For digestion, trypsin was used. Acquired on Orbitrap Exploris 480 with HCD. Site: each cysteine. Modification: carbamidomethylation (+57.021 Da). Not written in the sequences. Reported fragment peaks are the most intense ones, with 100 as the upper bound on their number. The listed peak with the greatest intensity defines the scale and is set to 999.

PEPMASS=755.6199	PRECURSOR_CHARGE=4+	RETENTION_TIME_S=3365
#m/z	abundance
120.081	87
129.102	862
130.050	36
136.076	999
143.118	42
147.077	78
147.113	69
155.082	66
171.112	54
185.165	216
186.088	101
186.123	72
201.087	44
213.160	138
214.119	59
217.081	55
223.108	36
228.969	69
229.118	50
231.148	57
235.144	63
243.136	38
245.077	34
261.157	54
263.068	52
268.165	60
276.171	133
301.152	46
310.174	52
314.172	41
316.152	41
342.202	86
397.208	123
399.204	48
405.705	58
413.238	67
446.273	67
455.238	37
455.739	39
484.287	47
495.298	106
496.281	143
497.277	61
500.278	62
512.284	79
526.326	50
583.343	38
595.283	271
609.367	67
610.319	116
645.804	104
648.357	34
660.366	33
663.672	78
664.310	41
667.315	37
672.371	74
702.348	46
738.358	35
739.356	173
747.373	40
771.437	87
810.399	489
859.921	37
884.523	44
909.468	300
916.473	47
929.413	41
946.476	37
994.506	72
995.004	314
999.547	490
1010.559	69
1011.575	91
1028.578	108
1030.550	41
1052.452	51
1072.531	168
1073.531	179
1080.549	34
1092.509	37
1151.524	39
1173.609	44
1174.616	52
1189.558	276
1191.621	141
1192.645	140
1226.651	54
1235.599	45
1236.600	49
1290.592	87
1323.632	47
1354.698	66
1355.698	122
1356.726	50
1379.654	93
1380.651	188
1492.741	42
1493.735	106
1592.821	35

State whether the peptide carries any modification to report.
Reportable modification: yes; oxidation on M9.

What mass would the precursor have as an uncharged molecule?
Subtract 1.00728 from the m/z and multiply the result by 4: 3018.450 Da.

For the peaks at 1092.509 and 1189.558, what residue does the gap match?
Taking the difference yields 97.049, in agreement with proline (P), residue mass 97.053.

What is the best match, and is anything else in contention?
VLEALGVDM[Oxidation]IDESEVLTPADEEHHINK, confident, 99%

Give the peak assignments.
{"y1-H2O+": 129.102, "y1+": 147.113, "a2+": 185.165, "b2+": 213.160, "y2+": 261.157, "b3+": 342.202, "b4+": 413.238, "b5+": 526.326, "b6+": 583.343, "y10++": 595.283, "y11++": 645.804, "y5+": 648.357, "y12++": 702.348, "y15++": 859.921, "y9+": 1092.509, "y10+": 1189.558}
Apparently also in the isolation window: KFPGLEVLGSYYVAEDGKYK, charge 3, m/z 755.06; its peaks: b2+ 276.171, y2+ 310.174, y5+ 610.319, b6+ 672.371, y6+ 739.356, b7+ 771.437, y7+ 810.399, b8+ 884.523, y8+ 909.468, b10+ 1028.578, y9+ 1072.531, y10+ 1235.599, b12+ 1354.698, y12+ 1379.654